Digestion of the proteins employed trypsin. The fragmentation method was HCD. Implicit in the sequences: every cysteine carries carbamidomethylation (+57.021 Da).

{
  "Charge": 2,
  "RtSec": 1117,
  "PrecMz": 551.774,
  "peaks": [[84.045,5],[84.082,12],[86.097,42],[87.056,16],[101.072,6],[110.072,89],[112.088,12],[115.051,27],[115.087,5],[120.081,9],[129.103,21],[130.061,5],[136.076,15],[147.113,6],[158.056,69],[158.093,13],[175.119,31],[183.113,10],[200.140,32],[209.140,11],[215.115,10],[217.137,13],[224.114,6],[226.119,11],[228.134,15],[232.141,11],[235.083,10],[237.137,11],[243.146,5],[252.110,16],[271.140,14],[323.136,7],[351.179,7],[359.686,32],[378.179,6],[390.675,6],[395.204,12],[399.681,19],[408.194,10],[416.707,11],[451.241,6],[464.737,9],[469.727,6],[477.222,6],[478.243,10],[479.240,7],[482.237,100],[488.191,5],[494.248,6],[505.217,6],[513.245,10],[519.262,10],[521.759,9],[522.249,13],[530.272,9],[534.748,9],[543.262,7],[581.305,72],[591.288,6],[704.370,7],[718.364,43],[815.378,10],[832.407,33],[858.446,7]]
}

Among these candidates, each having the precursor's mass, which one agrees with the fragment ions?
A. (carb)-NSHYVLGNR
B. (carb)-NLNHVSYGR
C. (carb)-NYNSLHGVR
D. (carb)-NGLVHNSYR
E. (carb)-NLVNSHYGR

(carb)-NLNHVSYGR, candidate B.

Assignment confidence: 0.99
Interpreted peaks:
86.10: imm. L/I
87.06: imm. N
110.07: imm. H
112.09: imm. R-17
130.06: a1
136.08: imm. Y
158.06: b1
158.09: y1-17
175.12: y1
200.14: internal LN-28
209.14: internal HV-28
215.12: y2-17
224.11: internal NH-28
228.13: internal LN
232.14: y2
237.14: internal HV
243.15: a2
252.11: internal NH
271.14: b2
351.18: internal NHV
359.69: y6^2
378.18: y3-17
395.20: y3
408.19: y7-17^2
416.71: y7^2
464.74: y8-17^2
482.24: y4
505.22: b4-17
543.26: p-17^2
581.31: y5
718.36: y6
815.38: y7-17
832.41: y7